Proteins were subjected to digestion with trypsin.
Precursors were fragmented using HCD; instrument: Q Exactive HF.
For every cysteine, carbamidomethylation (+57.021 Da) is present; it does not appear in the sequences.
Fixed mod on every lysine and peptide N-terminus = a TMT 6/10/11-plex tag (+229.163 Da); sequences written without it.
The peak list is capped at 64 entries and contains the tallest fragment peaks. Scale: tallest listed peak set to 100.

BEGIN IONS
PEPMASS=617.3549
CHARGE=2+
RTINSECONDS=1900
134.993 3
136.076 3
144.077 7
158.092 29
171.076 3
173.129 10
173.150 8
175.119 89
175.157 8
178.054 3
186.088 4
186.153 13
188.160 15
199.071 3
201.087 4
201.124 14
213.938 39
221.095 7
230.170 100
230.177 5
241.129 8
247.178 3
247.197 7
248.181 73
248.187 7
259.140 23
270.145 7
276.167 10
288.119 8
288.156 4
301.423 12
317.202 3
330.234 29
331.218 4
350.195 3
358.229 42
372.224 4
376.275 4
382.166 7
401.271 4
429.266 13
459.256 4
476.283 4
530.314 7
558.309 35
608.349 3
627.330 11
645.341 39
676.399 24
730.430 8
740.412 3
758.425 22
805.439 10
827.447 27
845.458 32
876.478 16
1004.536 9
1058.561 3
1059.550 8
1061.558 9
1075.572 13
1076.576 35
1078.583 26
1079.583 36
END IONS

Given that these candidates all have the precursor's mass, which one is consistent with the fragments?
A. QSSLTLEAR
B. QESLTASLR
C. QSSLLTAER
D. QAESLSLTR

QAESLSLTR, labeled D. Match counts for b and y ions: 3 for A, 3 for B, 3 for C and 12 for D.

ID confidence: secure, 99%
Interpreted peaks:
158.092,y1-NH3
173.129,SL-CO internal
175.119,y1
201.087,AE internal
201.124,SL internal
230.170,tag ion
259.140,y2-NH3
270.145,SLS-H2O internal
276.167,y2
288.119,AES internal
288.156,SLS internal
330.234,a1
358.229,b1
372.224,y3-NH3
401.271,a2
429.266,b2
459.256,y4-NH3
476.283,y4
530.314,a3
558.309,b3
608.349,parent-H2O++
627.330,b4-H2O
645.341,b4
676.399,y6
730.430,a5
740.412,b5-H2O
758.425,b5
805.439,y7
827.447,b6-H2O
845.458,b6
876.478,y8